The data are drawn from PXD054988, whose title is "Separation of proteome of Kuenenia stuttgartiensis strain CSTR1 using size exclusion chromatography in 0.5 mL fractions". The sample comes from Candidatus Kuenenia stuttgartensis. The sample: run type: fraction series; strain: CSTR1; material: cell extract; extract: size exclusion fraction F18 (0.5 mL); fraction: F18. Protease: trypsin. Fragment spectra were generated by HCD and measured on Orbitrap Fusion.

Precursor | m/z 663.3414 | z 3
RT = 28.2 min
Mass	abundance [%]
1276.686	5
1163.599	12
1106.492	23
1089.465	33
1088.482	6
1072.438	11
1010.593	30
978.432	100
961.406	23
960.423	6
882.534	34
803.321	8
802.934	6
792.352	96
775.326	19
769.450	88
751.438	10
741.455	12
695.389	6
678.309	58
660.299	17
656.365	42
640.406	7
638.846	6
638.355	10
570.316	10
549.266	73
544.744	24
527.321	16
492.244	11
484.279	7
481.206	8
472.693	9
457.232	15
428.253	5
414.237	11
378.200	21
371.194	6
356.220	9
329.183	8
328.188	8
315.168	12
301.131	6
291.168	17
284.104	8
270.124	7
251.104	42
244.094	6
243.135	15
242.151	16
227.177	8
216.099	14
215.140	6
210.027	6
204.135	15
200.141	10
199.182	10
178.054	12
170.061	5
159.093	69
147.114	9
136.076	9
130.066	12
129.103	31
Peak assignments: y1 +K (147.11), y2 +G (204.14), y3 +S (291.17), y4 +S (378.20), y5 +N (492.24), y6 +G (549.27), y7 +E (678.31), y8 +N (792.35), y9 +W (978.43), y10 +Q (1106.49), b2 +AK (200.14), b3 +D (315.17), b4 +V (414.24), b5 +L (527.32), b6 +E (656.37), b7 +L (769.45), b8 +L (882.53), b9 +Q (1010.59), y1-H2O (129.10), y7-H2O (660.30), y8-NH3 (775.33), y9-H2O (960.42), y9-NH3 (961.41), y9-NH3^2+ (481.21), y10-H2O (1088.48), y10-NH3 (1089.47), y10-H2O^2+ (544.74), b6-H2O (638.36), b7-H2O (751.44), a7 (741.46), LL-CO internal (199.18), LE-CO internal (215.14), NE-CO internal (216.10), LL internal (227.18), LQ internal (242.15), LE internal (243.14), NE internal (244.09), WN internal (301.13), DVL internal (328.19), LEL internal (356.22), DVLE internal (457.23), ELLQ internal (484.28), W immonium (159.09)
Best match: AKDVLELLQWNEGNSSGK
Match confidence: high, 99%
Modifications: none
Molecular formula: C86H138N24O30
Calculated mass: 1987.0011 Da
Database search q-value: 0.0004
Protein: Pre-heme d1 synthase (moaA, Q1Q045)
Observed mass: 1987.002 Da